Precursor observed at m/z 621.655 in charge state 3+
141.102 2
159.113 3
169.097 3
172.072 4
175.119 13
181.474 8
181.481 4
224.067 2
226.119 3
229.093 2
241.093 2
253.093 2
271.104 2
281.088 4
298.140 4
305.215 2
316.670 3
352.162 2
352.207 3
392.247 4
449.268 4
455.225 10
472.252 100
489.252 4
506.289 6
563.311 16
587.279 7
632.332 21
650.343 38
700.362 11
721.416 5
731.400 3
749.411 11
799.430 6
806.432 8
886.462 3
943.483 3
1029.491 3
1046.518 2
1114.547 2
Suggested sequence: (+304.21)-SGGGSVGNGSVLDPAER, probability 0.99
Modified residues: a TMTpro tag on the N-terminus | Molecular formula: C70[13C]7H128N22[15N]2O29 | Share of listed intensity explained: 86% | Species: Mus musculus | Precursor neutral mass: 1861.943 Da
Explained peaks:
y4: 472.252
b5: 650.343
b5-H2O: 632.332
b4: 563.311
y1: 175.119
b6: 749.411
y6: 700.362
y4-NH3: 455.225
b7: 806.432
y5: 587.279
y7: 799.430
b3: 506.289
a6: 721.416
internal GN: 172.072
b1: 392.247
b2: 449.268
internal PAE: 298.140
y8: 886.462
b6-H2O: 731.400
y9: 943.483
internal PA: 169.097
internal GNG: 229.093
y11: 1114.547
internal PA-CO: 141.102
intact tag: 305.215
b10-H2O: 1046.518

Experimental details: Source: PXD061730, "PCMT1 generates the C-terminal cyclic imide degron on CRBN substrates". Species in the dataset: Homo sapiens and Mus musculus. Digested with trypsin. Instrument: Orbitrap Eclipse; fragmentation: HCD.